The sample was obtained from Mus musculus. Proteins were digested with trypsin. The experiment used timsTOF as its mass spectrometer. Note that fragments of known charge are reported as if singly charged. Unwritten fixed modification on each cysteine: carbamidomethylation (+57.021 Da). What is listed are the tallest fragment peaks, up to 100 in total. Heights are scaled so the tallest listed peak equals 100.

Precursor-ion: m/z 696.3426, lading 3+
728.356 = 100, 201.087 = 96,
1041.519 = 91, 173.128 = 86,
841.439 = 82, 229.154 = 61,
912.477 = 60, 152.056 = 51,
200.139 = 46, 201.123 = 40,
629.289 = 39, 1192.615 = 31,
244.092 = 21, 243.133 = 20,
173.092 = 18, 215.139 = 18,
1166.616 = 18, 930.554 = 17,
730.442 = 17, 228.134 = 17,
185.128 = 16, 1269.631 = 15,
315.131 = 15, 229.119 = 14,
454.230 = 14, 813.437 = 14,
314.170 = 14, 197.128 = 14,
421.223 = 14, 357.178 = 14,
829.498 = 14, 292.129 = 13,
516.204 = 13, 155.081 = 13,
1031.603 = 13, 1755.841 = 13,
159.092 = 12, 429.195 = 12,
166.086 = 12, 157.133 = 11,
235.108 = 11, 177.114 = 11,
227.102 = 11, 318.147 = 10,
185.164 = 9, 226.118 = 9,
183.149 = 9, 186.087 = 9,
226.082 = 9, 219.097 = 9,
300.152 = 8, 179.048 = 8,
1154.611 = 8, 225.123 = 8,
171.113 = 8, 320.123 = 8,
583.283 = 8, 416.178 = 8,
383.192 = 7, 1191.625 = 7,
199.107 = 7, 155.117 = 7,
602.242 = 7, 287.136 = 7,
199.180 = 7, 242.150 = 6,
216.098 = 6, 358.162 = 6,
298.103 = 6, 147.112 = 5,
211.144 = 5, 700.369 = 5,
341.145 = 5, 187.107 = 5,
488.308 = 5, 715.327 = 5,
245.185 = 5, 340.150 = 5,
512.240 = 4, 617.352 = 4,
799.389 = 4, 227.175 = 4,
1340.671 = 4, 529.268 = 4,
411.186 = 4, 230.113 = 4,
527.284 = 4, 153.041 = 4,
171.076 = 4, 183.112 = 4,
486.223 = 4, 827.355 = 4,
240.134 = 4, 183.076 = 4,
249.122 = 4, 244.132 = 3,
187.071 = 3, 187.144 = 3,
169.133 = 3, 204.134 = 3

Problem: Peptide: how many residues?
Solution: A total of 19 residues.

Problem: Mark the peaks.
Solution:
219.097 → y2 +EA
516.204 → b4
629.289 → b5 +I
728.356 → b6 +V
841.439 → b7 +I
421.223 → b7 2+
912.477 → b8 +A
1041.519 → b9 +E
1154.611 → b10 +L
1269.631 → b11 +D
1340.671 → b12 +A
1755.841 → b16
201.087 → y2-H2O
314.170 → y3-H2O
287.136 → internal TAN
300.152 → internal LDA
315.131 → internal ANE
340.150 → internal EDI-H2O
357.178 → internal NEL
358.162 → internal EDI
416.178 → internal TANE
429.195 → internal AELD

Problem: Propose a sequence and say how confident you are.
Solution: DREDIVIAELDATANELEA (0.99)

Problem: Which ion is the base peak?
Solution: The m/z 728.356 peak is b6, meaning the first 6 residues (DREDIV), charge 1+.

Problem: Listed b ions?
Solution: b4, b5, b6, b7, b8, b9, b10, b11, b12 and b16.

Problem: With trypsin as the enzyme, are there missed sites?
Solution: Yes: after R2 (1 in all).

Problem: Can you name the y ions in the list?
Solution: y2.